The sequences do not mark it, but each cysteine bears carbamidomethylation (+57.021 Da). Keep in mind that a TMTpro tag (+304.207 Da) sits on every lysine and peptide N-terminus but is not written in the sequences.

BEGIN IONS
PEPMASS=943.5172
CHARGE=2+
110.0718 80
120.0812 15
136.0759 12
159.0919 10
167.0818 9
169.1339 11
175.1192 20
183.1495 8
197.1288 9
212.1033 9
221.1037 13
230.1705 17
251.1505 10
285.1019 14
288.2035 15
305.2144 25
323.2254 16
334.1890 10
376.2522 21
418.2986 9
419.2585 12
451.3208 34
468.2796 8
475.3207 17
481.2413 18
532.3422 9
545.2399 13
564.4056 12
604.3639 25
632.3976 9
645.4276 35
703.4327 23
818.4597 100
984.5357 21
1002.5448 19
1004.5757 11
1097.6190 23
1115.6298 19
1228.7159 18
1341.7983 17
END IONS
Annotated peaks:
545.24,y(4)
376.25,b(1) +A
475.32,b(2) +V
604.36,b(3) +E
703.43,b(4) +V
818.46,b(5) +D
1002.54,b(7) +PS
1115.63,b(8) +L
1228.72,b(9) +L
1341.80,b(10) +L
481.24,y(4)-CH4SO
1004.58,y(9)-CH4SO
984.54,b(7)-H2O
1097.62,b(8)-H2O
251.15,internal LH
285.10,internal HM[Oxidation]
110.07,immonium H
305.21,intact tag
Proposed peptides: {"AVEVDPSLLLHM[Oxidation]LE": "99%"}
PTMs: oxidation on M12
Elemental formula: C78[13C]7H141N17[15N]2O26S
Monoisotopic mass: 1885.0191 Da
Precursor mass error: +0.4 ppm
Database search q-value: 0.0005
Protein match: Death domain-containing protein CRADD (CRADD, P78560)
Taxon: Homo sapiens
Observed mass: 1885.020 Da
Stretches of unproven order: P6-S7, H11-E14

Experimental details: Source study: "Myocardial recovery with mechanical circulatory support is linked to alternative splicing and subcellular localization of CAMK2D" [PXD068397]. Sample origin: Homo sapiens. The proteins underwent trypsin digestion. Mass spectrometer: Q Exactive HF-X. Processing: isotope clusters collapsed and converted to charge 1; other peaks left as measured.